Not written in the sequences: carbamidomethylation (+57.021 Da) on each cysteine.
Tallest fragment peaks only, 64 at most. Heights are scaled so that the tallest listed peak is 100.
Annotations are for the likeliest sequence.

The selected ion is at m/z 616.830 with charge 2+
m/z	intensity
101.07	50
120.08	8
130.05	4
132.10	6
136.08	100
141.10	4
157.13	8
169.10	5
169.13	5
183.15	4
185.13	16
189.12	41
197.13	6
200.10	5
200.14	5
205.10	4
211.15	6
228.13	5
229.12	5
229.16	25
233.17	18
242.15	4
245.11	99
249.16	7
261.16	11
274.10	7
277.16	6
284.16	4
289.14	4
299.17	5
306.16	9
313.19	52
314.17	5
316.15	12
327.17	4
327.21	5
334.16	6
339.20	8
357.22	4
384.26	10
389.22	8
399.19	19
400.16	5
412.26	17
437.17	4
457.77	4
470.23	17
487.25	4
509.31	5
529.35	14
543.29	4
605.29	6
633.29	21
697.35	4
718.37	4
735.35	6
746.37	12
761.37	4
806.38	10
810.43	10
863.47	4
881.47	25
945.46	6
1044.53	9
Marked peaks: imm(Q) (101.07), imm(Y) (136.08), a2 (157.13), b2 (185.13), y2 (189.12), internal SDA (274.10), internal PVS (284.16), internal AQV (299.17), b3 (313.19), a4 (384.26), internal PVSD (399.19), b4 (412.26), internal SDAY (437.17), internal PVSDA (470.23), b5 (509.31), internal PVSDAY (633.29), b8 (810.43), b9-H2O (863.47), b9 (881.47), b10 (1044.53)
Proposed peptide: IAQVPVSDAYLG, 0.99
Chemical formula: C56H89N13O18 | From protein: ATP synthase subunit alpha, chloroplastic (atpA, A0A2Z6DT34) | Residues: 95-106 | Protein's organism: Marchantia polymorpha | Termini: one end was not made by the enzyme

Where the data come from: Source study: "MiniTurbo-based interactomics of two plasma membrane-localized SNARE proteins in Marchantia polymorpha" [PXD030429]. Taxon: Marchantia polymorpha. Proteins were proteolysed with trypsin. Fragmentation by HCD; spectra measured on Q Exactive.